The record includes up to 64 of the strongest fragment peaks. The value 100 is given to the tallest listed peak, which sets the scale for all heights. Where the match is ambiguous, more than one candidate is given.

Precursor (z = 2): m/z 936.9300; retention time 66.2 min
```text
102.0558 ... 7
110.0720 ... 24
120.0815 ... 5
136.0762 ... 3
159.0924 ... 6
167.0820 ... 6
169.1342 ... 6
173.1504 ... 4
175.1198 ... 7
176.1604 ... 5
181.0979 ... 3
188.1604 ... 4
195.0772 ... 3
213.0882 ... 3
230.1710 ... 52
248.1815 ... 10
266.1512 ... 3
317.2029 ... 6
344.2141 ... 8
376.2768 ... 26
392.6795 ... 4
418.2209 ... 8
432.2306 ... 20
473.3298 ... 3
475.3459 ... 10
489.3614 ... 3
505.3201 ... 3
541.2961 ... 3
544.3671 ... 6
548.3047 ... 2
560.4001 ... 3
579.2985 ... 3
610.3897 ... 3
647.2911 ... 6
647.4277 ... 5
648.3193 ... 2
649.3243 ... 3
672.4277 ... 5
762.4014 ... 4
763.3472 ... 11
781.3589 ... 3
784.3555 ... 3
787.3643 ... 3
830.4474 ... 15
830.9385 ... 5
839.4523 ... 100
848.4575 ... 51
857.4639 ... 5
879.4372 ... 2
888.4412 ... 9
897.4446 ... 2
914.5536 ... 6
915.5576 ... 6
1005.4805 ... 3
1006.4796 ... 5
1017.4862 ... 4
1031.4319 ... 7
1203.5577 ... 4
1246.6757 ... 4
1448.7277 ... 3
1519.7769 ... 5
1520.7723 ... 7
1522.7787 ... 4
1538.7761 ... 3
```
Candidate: [+229.1629]-SDFS[+79.9663]DLEQS[+79.9663]VK[+229.1629] [99%]
Calculated monoisotopic mass: 1871.8361 Da | Error: +5.0 ppm | Matched intensity: 30% | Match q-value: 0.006 | Source protein: Semaphorin-4D (Sema4d, O09126) | Species: Mus musculus
Assigned peaks: imm. E 102.06 | imm. F 120.08 | intact tag 230.17 | b_1 317.20 | y_1 376.28 | b_2 432.23 | y_2 475.35 | y_3-H3PO4 544.37 | b_3 579.30 | b_4-H3PO4 648.32 | y_4-H3PO4 672.43 | b_5-H3PO4 763.35 | y_6-H3PO4 914.55 | y_6-H3PO4+i 915.56 | b_7-H3PO4 1005.48

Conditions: organism=Mus musculus. Sample conditions: method: TMT labelled, phosphopeptide enrichment, LC-MS/MS. Enzymatic digestion was performed using trypsin. Fragmented using HCD.